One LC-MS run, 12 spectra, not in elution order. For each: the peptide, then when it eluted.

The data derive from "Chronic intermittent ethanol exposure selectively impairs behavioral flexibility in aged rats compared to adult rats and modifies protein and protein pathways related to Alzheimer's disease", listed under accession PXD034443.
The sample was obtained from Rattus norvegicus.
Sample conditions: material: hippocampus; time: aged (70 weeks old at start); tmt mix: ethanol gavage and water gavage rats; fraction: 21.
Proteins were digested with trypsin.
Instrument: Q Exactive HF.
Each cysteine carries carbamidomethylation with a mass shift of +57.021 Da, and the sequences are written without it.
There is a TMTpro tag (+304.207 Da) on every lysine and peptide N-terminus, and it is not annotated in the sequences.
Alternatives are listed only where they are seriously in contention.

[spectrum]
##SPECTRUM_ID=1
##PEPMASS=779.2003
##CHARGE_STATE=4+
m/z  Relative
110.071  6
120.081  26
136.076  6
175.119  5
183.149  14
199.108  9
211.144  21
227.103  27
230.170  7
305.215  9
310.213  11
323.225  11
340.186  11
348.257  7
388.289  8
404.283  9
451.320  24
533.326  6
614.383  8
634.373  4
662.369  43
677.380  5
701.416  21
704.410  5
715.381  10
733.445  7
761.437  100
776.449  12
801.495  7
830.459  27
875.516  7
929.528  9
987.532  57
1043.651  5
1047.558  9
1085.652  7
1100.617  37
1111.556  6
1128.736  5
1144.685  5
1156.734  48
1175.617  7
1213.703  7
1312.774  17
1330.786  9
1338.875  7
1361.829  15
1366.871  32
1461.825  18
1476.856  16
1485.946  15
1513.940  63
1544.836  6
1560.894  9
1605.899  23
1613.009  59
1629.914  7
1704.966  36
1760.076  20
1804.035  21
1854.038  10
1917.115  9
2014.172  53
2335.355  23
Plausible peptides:
1. VEEVPELPLVVEDKVESYK: high
Labelled peaks: b4 (761.437) | b6 (987.532) | y12 (2014.172) | b3 (662.369) | b7 (1100.617) | y9 (1704.966) | y4 (830.459) | int PE (227.103) | y1 (451.320) | y15-H2O (2335.355) | y8 (1605.899) | y10 (1804.035) | int LP (211.144) | y3 (701.416) | y7 (1476.856) | y6 (1361.829) | int LP-CO (183.149) | int VEDK (776.449) | int PLV (310.213) | int PEL (340.186) | b1 (404.283) | cleaved tag (305.215) | int PE-CO (199.108) | y11 (1917.115) | y5 (929.528) | y2 (614.383) | a4 (733.445) | b2 (533.326) | Y immonium (136.076) | int EDK (677.380) | a3 (634.373)
RT (min): 92.9

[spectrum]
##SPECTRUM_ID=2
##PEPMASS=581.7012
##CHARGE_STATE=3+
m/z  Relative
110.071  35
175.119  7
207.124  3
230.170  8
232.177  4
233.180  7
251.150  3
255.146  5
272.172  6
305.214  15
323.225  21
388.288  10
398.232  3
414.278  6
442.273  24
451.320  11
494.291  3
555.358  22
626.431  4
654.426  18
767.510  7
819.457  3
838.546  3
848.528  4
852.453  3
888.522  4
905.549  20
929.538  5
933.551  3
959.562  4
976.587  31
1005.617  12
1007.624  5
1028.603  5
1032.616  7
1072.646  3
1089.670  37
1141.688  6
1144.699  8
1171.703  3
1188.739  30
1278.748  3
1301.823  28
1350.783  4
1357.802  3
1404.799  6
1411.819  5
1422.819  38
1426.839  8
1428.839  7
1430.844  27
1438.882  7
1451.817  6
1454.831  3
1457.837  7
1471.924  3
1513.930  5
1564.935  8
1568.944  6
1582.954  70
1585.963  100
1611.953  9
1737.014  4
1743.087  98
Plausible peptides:
1. HLVLAGGSKPR: high
Labelled peaks: prec (1743.087) | y8 (1089.670) | H immonium (110.071) | y7 (976.587) | y9 (1188.739) | y10 (1301.823) | b1 (442.273) | b2 (555.358) | y6 (905.549) | b3 (654.426) | cleaved tag (305.214) | b4 (767.510) | y1 (175.119) | y2 (272.172) | a1 (414.278) | y2-NH3 (255.146) | a3 (626.431) | y7-NH3 (959.562) | y5 (848.528) | y6-NH3 (888.522) | y9-NH3 (1171.703) | y8-NH3 (1072.646) | b5 (838.546) | b9 (1471.924)
RT (min): 33.9

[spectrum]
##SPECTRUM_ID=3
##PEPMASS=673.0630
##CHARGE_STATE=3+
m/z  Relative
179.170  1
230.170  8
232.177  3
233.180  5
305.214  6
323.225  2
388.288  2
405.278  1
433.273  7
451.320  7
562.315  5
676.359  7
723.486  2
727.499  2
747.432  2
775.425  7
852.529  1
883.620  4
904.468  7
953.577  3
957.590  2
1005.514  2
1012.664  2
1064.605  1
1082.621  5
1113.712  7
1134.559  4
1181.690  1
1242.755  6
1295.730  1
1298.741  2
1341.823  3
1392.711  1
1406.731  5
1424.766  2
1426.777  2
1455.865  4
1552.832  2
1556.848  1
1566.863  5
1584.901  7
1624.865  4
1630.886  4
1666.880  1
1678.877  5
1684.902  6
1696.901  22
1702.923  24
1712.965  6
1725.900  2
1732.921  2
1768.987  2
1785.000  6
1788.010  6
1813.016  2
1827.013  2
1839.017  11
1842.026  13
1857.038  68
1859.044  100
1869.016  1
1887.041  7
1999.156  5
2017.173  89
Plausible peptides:
1. QENVETEKK: high
Labelled peaks: prec (2017.173) | y1 (451.320) | y4 (1113.712) | b3 (676.359) | b4 (775.425) | b1 (433.273) | b5 (904.468) | y8 (1584.901) | y5 (1242.755) | cleaved tag (305.214) | b8 (1566.863) | b2 (562.315) | y2 (883.620) | b7 (1134.559) | y7 (1455.865) | y6 (1341.823) | y3 (1012.664) | b6 (1005.514) | a4 (747.432) | a1 (405.278)
RT (min): 31.3

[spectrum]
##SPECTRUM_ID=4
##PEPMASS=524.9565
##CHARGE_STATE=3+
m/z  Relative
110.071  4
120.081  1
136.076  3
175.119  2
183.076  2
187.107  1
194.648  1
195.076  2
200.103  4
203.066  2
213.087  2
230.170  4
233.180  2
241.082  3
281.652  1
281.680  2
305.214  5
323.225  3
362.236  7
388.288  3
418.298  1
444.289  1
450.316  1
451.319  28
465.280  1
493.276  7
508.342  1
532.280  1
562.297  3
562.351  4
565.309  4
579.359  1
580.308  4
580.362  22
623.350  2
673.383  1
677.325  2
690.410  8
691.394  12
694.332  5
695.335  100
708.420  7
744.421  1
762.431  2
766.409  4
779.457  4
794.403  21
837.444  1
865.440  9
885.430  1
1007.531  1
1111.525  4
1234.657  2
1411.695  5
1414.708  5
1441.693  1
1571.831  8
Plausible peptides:
1. GMSDVAQEK: high
Labelled peaks: b4 (695.335) | y1 (451.319) | y2 (580.362) | b5 (794.403) | y3-NH3 (691.394) | b6 (865.440) | y3-H2O (690.410) | b2 (493.276) | b1 (362.236) | y3 (708.420) | cleaved tag (305.214) | y2-H2O (562.351) | int AQ (200.103) | b3 (580.308) | a5 (766.409) | y4 (779.457) | b3-H2O (562.297) | y2-H2O++ (281.680) | b4-H2O (677.325) | y4-NH3 (762.431) | int SD (203.066) | y7-NH3++ (532.280) | a2 (465.280) | a6 (837.444)
RT (min): 41.1

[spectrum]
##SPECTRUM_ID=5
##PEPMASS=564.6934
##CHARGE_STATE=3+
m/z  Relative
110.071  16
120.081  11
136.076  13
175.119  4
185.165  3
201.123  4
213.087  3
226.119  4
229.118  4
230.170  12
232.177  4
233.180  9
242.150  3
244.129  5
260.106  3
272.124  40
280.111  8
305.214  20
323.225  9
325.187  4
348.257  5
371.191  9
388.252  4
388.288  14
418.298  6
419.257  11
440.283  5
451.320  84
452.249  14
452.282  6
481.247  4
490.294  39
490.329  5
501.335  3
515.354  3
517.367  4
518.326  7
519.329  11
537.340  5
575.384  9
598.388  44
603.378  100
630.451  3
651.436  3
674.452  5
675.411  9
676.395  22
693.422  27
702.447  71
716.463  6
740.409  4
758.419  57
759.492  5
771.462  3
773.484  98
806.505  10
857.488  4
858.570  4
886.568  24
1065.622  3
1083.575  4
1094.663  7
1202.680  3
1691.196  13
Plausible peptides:
1. GQIVALLQNK: high
Labelled peaks: b3 (603.378) | b5 (773.484) | y1 (451.320) | b4 (702.447) | b2 (490.294) | y3 (693.422) | b6 (886.568) | y3-NH3 (676.395) | cleaved tag (305.214) | y4 (806.505) | y3-H2O (675.411) | a3 (575.384) | a4 (674.452) | a6 (858.570) | int QI (242.150)
RT (min): 78.9

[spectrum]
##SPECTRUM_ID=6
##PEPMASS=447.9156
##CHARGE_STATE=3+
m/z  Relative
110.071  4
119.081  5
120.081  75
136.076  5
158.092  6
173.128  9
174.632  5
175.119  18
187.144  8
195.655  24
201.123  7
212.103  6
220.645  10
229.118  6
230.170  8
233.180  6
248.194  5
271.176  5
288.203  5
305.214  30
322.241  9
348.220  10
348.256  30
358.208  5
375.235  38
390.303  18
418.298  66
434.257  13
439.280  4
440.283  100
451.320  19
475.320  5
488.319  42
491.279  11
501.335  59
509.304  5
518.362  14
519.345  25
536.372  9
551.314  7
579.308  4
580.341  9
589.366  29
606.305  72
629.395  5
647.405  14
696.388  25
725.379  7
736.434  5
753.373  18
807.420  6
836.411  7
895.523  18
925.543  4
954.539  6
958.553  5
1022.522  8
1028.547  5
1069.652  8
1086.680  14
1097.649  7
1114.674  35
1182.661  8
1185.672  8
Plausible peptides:
1. EGDFTLSLR: high
Labelled peaks: F immonium (120.081) | b3 (606.305) | y4 (488.319) | y3 (375.235) | cleaved tag (305.214) | y5 (589.366) | b4 (753.373) | y1 (175.119) | b1 (434.257) | b2 (491.279) | a4 (725.379) | b5-H2O (836.411) | y1-NH3 (158.092) | y6 (736.434) | y2 (288.203) | y2-NH3 (271.176) | y3-NH3 (358.208)
RT (min): 66.6

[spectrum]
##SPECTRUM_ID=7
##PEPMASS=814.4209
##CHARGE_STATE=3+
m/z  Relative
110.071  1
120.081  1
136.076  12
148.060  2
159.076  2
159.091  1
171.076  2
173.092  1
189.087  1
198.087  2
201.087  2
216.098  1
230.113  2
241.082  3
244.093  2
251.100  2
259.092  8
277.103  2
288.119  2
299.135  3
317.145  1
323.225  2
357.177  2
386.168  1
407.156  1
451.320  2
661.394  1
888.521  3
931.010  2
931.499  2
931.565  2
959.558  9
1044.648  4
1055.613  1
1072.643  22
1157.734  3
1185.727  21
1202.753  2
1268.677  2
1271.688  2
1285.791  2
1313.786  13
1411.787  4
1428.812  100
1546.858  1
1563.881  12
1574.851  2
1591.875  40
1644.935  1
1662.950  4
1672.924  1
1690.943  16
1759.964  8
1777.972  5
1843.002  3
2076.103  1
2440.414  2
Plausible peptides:
1. RAEVQALLQDYVSTQSAEE: high
Labelled peaks: b10 (1428.812) | b11 (1591.875) | b7 (1072.643) | b8 (1185.727) | b12 (1690.943) | b9 (1313.786) | a11 (1563.881) | Y immonium (136.076) | b6 (959.558) | b13-H2O (1759.964) | y2-H2O (259.092) | b13 (1777.972) | b10-NH3 (1411.787) | a7 (1044.648) | a12 (1662.950) | b5 (888.521) | int STQ-H2O (299.135) | a8 (1157.734) | y1 (148.060) | int SA (159.076) | int AE (201.087) | a9 (1285.791) | int QD (244.093) | int QS-H2O (198.087) | a6 (931.565) | b11-NH3 (1574.851) | y2 (277.103) | int ST-H2O (171.076) | b14-NH3++ (931.499) | int TQ (230.113) | int SAE (288.119) | b14-H2O++ (931.010) | int EVQ (357.177) | int AE-CO (173.092) | int ST (189.087) | b12-H2O (1672.924) | int QS (216.098) | b16-H2O (2076.103) | int STQ (317.145) | b3 (661.394) | int QDY (407.156) | b7-NH3 (1055.613)
RT (min): 84.0

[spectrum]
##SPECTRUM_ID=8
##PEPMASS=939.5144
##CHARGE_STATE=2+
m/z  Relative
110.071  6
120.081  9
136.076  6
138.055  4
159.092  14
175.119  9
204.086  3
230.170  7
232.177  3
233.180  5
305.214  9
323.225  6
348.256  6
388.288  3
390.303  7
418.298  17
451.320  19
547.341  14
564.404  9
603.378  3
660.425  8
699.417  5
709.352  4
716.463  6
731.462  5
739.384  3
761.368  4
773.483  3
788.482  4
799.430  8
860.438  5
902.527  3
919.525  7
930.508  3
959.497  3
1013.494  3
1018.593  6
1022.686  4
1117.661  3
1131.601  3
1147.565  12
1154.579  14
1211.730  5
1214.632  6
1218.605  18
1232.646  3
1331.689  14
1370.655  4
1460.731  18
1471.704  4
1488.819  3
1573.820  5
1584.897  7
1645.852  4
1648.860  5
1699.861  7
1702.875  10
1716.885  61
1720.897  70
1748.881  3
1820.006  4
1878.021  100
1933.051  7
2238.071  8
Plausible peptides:
1. LEIAGMVVGQWAGSR: high
Labelled peaks: prec (1878.021) | y14 (1460.731) | y12 (1218.605) | b1 (418.298) | W immonium (159.092) | b2 (547.341) | y13 (1331.689) | y11 (1147.565) | y1 (175.119) | cleaved tag (305.214) | b3 (660.425) | b6 (919.525) | a1 (390.303) | b7 (1018.593) | b4 (731.462) | y8 (860.438) | b5 (788.482) | y7 (761.368) | prec-H2O++ (930.508) | y9 (959.497) | b11 (1488.819) | b8 (1117.661)
RT (min): 93.0

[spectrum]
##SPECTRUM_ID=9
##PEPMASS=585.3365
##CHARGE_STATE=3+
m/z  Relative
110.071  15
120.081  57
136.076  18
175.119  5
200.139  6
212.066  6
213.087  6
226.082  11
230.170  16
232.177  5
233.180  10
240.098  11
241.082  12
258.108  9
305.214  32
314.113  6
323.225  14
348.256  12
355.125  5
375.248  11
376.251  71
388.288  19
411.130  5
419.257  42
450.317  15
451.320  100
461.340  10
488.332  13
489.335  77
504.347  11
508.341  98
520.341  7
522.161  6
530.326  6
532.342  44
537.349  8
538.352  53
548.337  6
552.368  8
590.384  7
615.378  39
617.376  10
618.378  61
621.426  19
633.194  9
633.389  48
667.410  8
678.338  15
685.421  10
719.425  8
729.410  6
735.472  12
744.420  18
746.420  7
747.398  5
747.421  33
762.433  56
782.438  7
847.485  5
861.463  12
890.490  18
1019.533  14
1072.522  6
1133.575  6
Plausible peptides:
1. NITEQENLGK: high
Labelled peaks: y1 (451.320) | y2 (508.341) | b4 (762.433) | b3 (633.389) | b2 (532.342) | b1 (419.257) | b3-H2O (615.378) | cleaved tag (305.214) | y3 (621.426) | b5 (890.490) | b4-H2O (744.420) | b6 (1019.533) | y4 (735.472) | a2 (504.347) | int EQ-H2O (240.098) | int EQ (258.108) | b7 (1133.575) | y5-NH3 (847.485)
RT (min): 47.5

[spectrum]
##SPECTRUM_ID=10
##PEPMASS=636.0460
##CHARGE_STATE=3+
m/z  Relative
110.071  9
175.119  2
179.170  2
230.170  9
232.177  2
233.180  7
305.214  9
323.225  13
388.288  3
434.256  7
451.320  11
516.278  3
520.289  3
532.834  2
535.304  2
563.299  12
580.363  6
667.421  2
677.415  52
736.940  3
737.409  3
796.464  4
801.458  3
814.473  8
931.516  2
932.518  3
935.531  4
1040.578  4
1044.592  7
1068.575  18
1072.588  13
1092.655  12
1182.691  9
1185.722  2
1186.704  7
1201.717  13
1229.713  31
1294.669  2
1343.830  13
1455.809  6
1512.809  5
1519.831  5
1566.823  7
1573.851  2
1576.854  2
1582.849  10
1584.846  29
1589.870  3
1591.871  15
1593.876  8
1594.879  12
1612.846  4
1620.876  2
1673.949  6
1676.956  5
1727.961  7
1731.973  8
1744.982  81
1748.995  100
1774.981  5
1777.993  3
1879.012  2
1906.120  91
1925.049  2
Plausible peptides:
1. EEPKHPEK: high
Labelled peaks: prec (1906.120) | y3 (677.415) | b5 (1229.713) | y6 (1343.830) | a5 (1201.717) | b4 (1092.655) | b2 (563.299) | y1 (451.320) | cleaved tag (305.214) | H immonium (110.071) | y4 (814.473) | b1 (434.256) | b7 (1455.809) | y2 (580.363) | y4-H2O (796.464) | y7++ (736.940) | int PKH (667.421) | a2 (535.304)
RT (min): 26.2

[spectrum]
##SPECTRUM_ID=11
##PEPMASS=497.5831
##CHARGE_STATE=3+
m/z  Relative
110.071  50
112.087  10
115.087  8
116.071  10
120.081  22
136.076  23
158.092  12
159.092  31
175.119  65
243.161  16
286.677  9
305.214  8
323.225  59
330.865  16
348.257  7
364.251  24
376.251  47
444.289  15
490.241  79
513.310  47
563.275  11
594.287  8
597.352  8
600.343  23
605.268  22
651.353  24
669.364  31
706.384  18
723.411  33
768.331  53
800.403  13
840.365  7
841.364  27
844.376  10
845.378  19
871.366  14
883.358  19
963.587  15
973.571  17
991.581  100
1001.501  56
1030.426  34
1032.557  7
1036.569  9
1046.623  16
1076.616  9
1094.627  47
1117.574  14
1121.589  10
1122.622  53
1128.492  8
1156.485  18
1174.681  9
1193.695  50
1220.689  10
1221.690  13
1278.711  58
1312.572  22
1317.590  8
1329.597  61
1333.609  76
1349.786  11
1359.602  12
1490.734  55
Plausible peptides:
1. RFDYDWER: high
Labelled peaks: y3 (490.241) | y1 (175.119) | b5 (1001.501) | prec (1490.734) | y5 (768.331) | y7 (1030.426) | b3 (723.411) | W immonium (159.092) | Y immonium (136.076) | F immonium (120.081) | y4 (605.268) | y6 (883.358) | b3-NH3 (706.384) | y1-NH3 (158.092) | R-NH3 immonium (112.087) | cleaved tag (305.214)
RT (min): 45.8

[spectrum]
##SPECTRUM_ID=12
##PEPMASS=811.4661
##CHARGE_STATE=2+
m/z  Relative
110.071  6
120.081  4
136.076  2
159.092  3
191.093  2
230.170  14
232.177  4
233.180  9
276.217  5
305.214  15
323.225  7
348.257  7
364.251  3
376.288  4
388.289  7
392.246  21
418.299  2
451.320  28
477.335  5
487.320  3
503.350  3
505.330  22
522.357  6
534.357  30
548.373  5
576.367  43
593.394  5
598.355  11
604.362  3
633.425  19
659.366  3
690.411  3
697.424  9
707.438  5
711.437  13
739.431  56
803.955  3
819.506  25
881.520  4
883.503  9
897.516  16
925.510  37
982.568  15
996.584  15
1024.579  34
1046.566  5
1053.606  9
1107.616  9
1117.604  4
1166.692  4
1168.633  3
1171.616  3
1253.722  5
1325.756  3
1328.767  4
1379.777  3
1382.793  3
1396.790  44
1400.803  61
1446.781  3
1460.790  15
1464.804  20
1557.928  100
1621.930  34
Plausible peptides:
1. SLAYWVM(ox)K: high
Labelled peaks: b4 (739.431) | b3 (576.367) | b5 (925.510) | prec (1621.930) | b6 (1024.579) | y2-CH4SO (534.357) | y1 (451.320) | y4-CH4SO (819.506) | b2 (505.330) | b1 (392.246) | y3-CH4SO (633.425) | a5 (897.516) | a6 (996.584) | y5-CH4SO (982.568) | cleaved tag (305.214) | a4 (711.437) | y2 (598.355) | y6-CH4SO (1053.606) | b7-CH4SO (1107.616) | y3 (697.424) | y4 (883.503) | a2 (477.335) | y5 (1046.566) | a3 (548.373) | y6 (1117.604) | y7-CH4SO (1166.692) | a1 (364.251) | W immonium (159.092) | b7 (1171.616) | b2-H2O (487.320) | Y immonium (136.076)
RT (min): 75.2